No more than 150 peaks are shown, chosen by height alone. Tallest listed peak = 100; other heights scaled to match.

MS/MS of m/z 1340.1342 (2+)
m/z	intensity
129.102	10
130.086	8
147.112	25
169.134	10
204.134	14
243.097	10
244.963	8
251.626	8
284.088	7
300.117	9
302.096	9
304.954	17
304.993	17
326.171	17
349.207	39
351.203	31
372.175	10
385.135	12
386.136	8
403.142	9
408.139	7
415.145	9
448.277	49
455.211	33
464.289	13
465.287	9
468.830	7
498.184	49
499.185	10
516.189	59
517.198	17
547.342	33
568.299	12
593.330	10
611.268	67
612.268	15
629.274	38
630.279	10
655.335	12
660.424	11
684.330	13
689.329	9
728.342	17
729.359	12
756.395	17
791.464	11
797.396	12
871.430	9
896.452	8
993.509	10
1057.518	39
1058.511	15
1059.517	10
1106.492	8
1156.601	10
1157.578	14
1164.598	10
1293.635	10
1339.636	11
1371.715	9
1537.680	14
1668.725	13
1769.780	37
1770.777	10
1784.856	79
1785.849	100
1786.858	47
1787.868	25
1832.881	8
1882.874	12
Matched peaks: y(1) +K at 147.112, y(3) +TT at 349.207, y(4) +V at 448.277, y(5) +V at 547.342, y(6) +L at 660.424, y(7) +M at 791.464, y(9) +SD at 993.509, y(11) +GN at 1164.598, y(12) +E at 1293.635, y(14) +ED at 1537.680, y(15) +M at 1668.725, y(16) +T at 1769.780, y(17) +L at 1882.874, b(7) at 684.330, b(8) +L at 797.396, y(1)-H2O at 129.102, y(1)-NH3 at 130.086, int(DEG-H2O) at 284.088, int(DEG) at 302.096, int(PVE) at 326.171, int(EEL) at 372.175, int(PVEE) at 455.211, int(PVEEL) at 568.299, y(16) iso1 at 1770.777
Proposed peptides:
  AASPVEELLTMEDEGNSDMLVVTTK, probability 0.99
Modified residues: none | Formula: C112H187N27O44S2 | Explained intensity: 31% | Backbone bonds with an ion: 14 of 24 | From protein: Tax1-binding protein 1 homolog (Tax1bp1, Q3UKC1) | Location: 122-146 | Protein's organism: Mus musculus | Order not shown by the fragments: A1-E7, E12-D13, G15-N16, S17-D18

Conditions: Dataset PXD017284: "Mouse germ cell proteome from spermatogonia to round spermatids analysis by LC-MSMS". The sample was sourced from Mus musculus. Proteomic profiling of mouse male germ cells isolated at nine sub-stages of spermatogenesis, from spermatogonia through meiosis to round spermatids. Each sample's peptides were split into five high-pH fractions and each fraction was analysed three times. The sample was digested using trypsin. Spectra from Q Exactive HF, fragmentation method HCD.